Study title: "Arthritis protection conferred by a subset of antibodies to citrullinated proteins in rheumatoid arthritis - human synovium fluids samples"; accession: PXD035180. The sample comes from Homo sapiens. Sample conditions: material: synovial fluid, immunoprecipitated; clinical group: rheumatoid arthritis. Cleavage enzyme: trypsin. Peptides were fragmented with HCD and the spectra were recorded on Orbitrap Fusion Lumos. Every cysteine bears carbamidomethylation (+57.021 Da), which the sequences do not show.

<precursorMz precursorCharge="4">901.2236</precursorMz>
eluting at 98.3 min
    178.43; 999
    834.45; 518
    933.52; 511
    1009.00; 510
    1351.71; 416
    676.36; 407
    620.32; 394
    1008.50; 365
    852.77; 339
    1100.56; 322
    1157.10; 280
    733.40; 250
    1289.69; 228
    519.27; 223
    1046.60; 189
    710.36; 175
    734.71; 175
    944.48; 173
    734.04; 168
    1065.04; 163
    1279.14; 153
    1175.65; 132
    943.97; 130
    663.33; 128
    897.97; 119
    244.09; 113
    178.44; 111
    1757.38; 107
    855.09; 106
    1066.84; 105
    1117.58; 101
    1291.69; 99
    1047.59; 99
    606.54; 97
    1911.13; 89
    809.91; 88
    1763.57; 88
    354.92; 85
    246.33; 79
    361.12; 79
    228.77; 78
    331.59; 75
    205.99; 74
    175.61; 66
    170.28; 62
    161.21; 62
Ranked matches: {"SGNTFRPEVHLLPPPS(fo)EELALNELVTLTCLAR": "long shot"}
Peak identities: int(NE) = 244.09; y_4 = 519.27; y_5 = 620.32; b_12 2+ = 676.36; b_19 3+ = 710.36; y_6 = 733.40; b_20 3+ = 734.04; y_7 = 834.45; b_23 3+ = 852.77; y_8 = 933.52; b_17 2+ = 943.97; b_17 2+ isotope = 944.48; b_18 2+ = 1008.50; b_18 2+ isotope = 1009.00; y_9 = 1046.60; b_19 2+ = 1065.04; b_20 2+ = 1100.56; y_20-NH3 2+ = 1117.58; b_21 2+ = 1157.10; y_10 = 1175.65; y_11 = 1289.69; b_12 = 1351.71